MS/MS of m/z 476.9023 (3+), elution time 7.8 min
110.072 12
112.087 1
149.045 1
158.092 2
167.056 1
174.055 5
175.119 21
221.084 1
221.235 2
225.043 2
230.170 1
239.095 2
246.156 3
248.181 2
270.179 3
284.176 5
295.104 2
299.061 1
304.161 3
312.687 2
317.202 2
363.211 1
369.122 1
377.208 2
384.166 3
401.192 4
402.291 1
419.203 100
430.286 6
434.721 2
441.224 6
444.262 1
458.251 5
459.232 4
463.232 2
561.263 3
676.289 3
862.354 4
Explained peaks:
175.119 → y(1)
110.072 → Imm-H
430.286 → b(2)
284.176 → b(3)++
862.354 → y(8)
561.263 → y(5)
676.289 → y(6)
304.161 → y(2)
377.208 → b(5)++
158.092 → y(1)-NH3
434.721 → b(6)++
317.202 → b(1)
312.687 → b(4)++
463.232 → b(7)++
230.170 → whole tag
112.087 → Imm-R-NH3
402.291 → a(2)
First choice: [TMT6plex]-SLHGEDGAEER 0.99
Error: +0.5 ppm | Share of listed intensity explained: 32% | Backbone bonds with an ion: 9 of 10 | Neutral mass: 1427.685 Da | Termini: one end was not made by the enzyme | Order not fixed by the main ion series: A8-E9

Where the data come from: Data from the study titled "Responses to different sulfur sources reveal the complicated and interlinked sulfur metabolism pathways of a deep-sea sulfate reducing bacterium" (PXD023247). Taxonomy: Oceanidesulfovibrio marinus. Recorded for this sample: run type: fraction series; strain: CS1; material: cells. Protein digestion was performed with trypsin. The peptide ions were fragmented by HCD; the mass spectrometer was Q Exactive Plus.